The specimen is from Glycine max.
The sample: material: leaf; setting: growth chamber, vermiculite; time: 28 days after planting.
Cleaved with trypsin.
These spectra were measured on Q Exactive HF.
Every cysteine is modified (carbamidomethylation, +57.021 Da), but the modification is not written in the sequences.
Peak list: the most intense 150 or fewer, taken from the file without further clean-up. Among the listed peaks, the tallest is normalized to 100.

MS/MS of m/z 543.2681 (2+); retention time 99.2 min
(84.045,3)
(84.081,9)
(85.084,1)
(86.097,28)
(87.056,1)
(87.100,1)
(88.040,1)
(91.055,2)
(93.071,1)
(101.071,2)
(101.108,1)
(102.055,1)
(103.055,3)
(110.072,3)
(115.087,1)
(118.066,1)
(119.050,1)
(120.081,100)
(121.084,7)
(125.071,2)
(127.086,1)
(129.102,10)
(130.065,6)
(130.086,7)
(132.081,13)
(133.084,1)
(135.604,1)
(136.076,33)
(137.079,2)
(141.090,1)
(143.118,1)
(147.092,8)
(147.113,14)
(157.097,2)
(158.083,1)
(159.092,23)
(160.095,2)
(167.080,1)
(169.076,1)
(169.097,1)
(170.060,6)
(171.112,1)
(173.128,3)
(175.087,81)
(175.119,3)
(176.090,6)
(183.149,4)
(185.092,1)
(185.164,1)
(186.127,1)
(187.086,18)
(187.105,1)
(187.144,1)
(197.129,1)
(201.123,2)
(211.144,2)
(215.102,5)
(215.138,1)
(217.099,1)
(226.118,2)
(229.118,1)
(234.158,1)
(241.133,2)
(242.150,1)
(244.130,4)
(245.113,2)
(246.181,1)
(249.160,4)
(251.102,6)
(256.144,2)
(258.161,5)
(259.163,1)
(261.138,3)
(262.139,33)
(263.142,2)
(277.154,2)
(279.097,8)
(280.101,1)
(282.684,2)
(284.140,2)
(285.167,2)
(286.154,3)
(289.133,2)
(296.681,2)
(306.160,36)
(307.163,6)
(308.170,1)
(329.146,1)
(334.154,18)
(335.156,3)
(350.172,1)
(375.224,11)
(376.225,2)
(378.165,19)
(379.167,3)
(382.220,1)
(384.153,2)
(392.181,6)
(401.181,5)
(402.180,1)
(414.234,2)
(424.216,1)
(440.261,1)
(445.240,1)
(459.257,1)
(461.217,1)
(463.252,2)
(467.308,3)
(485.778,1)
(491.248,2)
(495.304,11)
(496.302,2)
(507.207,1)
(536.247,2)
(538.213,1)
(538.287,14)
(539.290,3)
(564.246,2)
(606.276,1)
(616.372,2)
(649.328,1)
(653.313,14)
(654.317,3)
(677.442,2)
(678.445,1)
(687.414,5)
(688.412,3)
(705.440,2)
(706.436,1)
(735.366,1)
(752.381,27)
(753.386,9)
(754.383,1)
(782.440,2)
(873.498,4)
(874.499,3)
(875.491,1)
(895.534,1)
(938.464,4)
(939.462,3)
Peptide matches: {"FWVDYIDK": "99%"}
Mods: none
Theoretical neutral mass: 1084.5229 Da
Share of listed intensity explained: 66%
Bond coverage: 7 of 7
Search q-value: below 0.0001
Precursor neutral mass: 1084.522 Da
Order not fixed by the main ion series: none
Fragment matches: 84.08 [Imm-K-NH3], 85.08 [Imm-K-NH3 M+1], 86.10 [Imm-L/I], 87.10 [Imm-L/I M+1], 88.04 [Imm-D], 101.11 [Imm-K], 120.08 [Imm-F], 121.08 [Imm-F M+1], 129.10 [y1-H2O], 130.09 [y1-NH3], 136.08 [Imm-Y], 137.08 [Imm-Y M+1], 147.11 [y1], 159.09 [Imm-W], 160.10 [Imm-W M+1], 201.12 [int(ID-CO)], 215.10 [int(VD)], 229.12 [int(ID)], 244.13 [y2-H2O], 245.11 [y2-NH3], 249.16 [int(YI-CO)], 251.10 [int(DY-CO)], 258.16 [int(WV-CO)], 259.16 [int(WV-CO) M+1], 262.14 [y2], 263.14 [y2 M+1], 277.15 [int(YI)], 279.10 [int(DY)], 280.10 [int(DY) M+1], 286.15 [int(WV)], 306.16 [a2], 307.16 [a2 M+1], 334.15 [b2], 335.16 [b2 M+1], 375.22 [y3], 376.23 [y3 M+1], 378.17 [int(VDY)], 379.17 [int(VDY) M+1], 392.18 [int(DYI)], 401.18 [int(WVD)], 461.22 [y7-NH3++], 491.25 [int(VDYI)], 507.21 [int(DYID)], 538.29 [y4], 539.29 [y4 M+1], 564.25 [int(WVDY)], 653.31 [y5], 654.32 [y5 M+1], 752.38 [y6], 753.39 [y6 M+1], 754.38 [y6 M+2], 938.46 [y7], 939.46 [y7 M+1]